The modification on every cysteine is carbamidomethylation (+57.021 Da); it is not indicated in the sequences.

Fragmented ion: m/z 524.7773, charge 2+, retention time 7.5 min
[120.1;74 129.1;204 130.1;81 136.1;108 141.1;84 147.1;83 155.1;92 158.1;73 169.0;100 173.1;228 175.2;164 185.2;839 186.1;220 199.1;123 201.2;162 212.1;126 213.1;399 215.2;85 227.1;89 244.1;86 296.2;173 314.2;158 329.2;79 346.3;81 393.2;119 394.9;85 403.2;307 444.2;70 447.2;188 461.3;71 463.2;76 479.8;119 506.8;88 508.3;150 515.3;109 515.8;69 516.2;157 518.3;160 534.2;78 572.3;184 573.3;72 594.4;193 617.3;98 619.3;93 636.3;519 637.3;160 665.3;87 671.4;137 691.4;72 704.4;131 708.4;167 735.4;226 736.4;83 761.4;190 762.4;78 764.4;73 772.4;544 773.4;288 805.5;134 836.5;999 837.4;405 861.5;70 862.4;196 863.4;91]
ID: VITVQDM[Oxidation]AR
Est. probability: 0.99
Mods: oxidation on M7 | Intensity explained: 42% | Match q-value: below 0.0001 | Protein: Small subunit ribosomal protein S25e (Nmar_0930, A9A2B5) | Location: 56-64 | Observed mass: 1047.540 Da
Annotation: [(158.1, "y(1)-NH3"), (175.2, "y(1)"), (185.2, "a(2)"), (213.1, "b(2)"), (296.2, "b(3)-H2O"), (314.2, "b(3)"), (393.2, "y(3)"), (508.3, "y(4)"), (515.8, "p-H2O^2"), (619.3, "y(5)-NH3"), (636.3, "y(5)"), (637.3, "y(5) iso1"), (735.4, "y(6)"), (736.4, "y(6) iso1"), (836.5, "y(7)"), (837.4, "y(7) iso1")]

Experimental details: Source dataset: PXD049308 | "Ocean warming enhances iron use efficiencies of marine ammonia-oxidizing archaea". The sample under study is from Nitrosopumilus maritimus SCM1. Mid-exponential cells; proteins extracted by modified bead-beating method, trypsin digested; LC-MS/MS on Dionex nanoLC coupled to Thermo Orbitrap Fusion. Conditions of this sample: strain: SCM1; material: whole cells; medium: trace metal clean medium with 1 mM ammonia. The protease here was trypsin. Measurements were performed with Orbitrap Fusion as the instrument. Expect fragment mass errors of up to 0.5 m/z.